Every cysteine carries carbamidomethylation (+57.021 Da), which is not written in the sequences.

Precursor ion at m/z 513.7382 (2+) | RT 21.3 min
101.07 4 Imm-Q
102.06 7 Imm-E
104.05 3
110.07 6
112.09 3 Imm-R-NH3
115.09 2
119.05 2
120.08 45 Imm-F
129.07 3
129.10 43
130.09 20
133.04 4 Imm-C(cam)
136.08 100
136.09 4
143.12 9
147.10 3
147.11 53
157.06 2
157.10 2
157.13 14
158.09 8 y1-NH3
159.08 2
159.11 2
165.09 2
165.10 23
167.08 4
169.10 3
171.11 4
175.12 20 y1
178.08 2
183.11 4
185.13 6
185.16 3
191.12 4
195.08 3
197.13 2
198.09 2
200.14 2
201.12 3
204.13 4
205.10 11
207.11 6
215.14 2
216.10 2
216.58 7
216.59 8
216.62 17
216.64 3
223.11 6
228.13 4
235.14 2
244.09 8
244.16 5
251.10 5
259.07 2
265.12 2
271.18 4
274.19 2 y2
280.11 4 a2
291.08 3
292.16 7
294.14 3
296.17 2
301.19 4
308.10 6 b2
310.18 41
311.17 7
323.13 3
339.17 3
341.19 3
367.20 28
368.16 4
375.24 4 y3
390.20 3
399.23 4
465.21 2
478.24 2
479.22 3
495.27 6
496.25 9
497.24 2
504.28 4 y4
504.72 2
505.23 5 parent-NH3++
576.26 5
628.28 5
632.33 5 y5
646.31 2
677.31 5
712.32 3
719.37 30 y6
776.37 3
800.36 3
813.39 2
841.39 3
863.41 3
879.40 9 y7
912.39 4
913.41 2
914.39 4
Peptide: FCSQETVR, probable
Formula: C42H67N13O15S; Precursor error: +1.8 ppm; Matched intensity: 21%; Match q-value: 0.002; Cleavage: one end was not made by the enzyme; Order taken from the database: none

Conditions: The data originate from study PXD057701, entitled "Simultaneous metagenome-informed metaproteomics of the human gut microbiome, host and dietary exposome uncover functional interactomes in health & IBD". Organisms in this study: Homo sapiens and Mus musculus. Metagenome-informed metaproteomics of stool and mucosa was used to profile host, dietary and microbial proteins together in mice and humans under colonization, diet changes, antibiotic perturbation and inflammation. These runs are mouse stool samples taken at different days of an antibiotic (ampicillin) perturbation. The protease here was trypsin. The data were collected using HCD fragmentation.